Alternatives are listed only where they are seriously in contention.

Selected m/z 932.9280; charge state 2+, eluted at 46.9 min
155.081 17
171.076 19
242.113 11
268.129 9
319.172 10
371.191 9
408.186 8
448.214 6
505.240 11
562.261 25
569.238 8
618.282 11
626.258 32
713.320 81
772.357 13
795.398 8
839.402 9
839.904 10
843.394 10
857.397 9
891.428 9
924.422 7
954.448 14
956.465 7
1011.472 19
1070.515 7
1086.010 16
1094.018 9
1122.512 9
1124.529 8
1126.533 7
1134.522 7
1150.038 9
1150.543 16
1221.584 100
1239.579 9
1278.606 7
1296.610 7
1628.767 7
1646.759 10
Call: GPP[Oxidation]GPM[Oxidation]GP[Oxidation]P[Oxidation]GLAGPP[Oxidation]GESGR, 0.55; GPP[Oxidation]GP[Oxidation]MGP[Oxidation]P[Oxidation]GLAGPP[Oxidation]GESGR, 0.10
Localization is not certain.
Precursor neutral mass: 1863.841 Da
Peaks accounted for, taking the likeliest candidate:
155.08,b2
171.08,int P[Oxidation]G
268.13,b3
319.17,y3
448.21,y4
505.24,y5
562.26,b7-CH4SO
569.24,b6
618.28,y6
626.26,b7
713.32,y15-H2O++
772.36,y8
843.39,y9
924.42,precursor-NH3++
1221.58,y13-H2O
1278.61,y14-H2O
1296.61,y14

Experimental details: Sample origin: Homo sapiens. Experimental condition: material: nuclear extract of leukemia cells; treatment: IgG control pull-down; extract: BRD4 immunopurification, on-bead digest. Protease used: trypsin. The spectra come from Q Exactive, and fragmentation was by HCD.